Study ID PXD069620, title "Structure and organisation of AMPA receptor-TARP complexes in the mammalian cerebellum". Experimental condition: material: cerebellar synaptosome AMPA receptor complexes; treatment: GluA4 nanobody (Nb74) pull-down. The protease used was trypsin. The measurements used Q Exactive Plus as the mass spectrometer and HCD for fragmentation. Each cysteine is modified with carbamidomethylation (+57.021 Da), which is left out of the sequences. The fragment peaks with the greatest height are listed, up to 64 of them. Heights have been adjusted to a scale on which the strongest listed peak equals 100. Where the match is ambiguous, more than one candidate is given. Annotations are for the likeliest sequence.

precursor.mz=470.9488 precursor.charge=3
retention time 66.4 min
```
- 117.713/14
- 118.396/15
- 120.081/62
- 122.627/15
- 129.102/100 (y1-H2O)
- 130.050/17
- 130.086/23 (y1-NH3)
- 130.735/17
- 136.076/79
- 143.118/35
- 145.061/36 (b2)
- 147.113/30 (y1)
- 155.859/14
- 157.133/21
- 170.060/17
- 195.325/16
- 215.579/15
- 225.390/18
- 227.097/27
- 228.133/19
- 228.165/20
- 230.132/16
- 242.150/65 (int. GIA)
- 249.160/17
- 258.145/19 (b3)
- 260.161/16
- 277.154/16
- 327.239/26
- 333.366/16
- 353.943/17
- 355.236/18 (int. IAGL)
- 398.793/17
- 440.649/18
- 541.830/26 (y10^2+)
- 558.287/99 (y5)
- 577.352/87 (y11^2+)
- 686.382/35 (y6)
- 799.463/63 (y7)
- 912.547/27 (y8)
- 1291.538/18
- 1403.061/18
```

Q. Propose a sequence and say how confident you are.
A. SGIAGLLLKPANEK
Assignment confidence: very strong, 99%

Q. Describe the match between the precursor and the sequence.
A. Computed m/z 470.9487, giving +0.3 ppm error.

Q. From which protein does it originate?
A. Plectin (A0A8D0NHE9), residues 3458 to 3471; it is shared, with other genes numbering 25.